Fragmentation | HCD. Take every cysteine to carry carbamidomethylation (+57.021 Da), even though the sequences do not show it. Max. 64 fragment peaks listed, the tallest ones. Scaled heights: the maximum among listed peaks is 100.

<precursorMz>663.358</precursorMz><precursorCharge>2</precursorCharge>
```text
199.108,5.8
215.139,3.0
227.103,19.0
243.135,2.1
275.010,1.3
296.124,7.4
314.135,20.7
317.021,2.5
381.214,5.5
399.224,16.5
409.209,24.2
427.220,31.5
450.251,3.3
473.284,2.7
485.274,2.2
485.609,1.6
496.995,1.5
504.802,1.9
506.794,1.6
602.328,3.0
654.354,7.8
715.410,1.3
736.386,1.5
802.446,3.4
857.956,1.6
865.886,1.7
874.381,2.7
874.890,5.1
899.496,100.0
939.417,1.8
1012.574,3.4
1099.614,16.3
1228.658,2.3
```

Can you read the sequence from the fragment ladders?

Precursor m/z 663.358, charge 2+, neutral mass 1324.701 Da.

y series, C-terminal residue first, counted from water plus a proton (19.018):
y? 473.284: +454.266 = a gap, not read here
y? 602.328: +129.044 = E
y? 715.410: +113.082 = L/I
y? 802.446: +87.036 = S
y? 899.496: +97.050 = P
y? 1012.574: +113.078 = L/I
y? 1099.614: +87.040 = S
y? 1228.658: +129.044 = E
Gap between the last y ion and the whole peptide (MH+): 97.05 = P

The b ions, taken from the N-terminus, build up from a proton (1.007):
b2 227.103: +226.096 = a gap, perhaps E + P
b3 314.135: +87.032 = S
b4 427.220: +113.085 = L/I

Combined: PESLPSLE<gap 454.266>. These steps give only the mass of each gap. I and L are not distinguished.

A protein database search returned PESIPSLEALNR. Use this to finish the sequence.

- ALNR: calculated 454.265, observed 454.266
Peptide mass: 1324.699 Da (calculated).

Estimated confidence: 0.99
Labelled peaks: y4+ at 473.284 | y5+ at 602.328 | y6+ at 715.410 | y7+ at 802.446 | y8+ at 899.496 | y8++ at 450.251 | y9+ at 1012.574 | y9++ at 506.794 | y10+ at 1099.614 | y11+ at 1228.658 | b2+ at 227.103 | b3+ at 314.135 | b4+ at 427.220 | b3-H2O+ at 296.124 | b4-H2O+ at 409.209 | a2+ at 199.108 | a4+ at 399.224 | precursor-H2O++ at 654.354 | int LE-CO at 215.139 | int LE at 243.135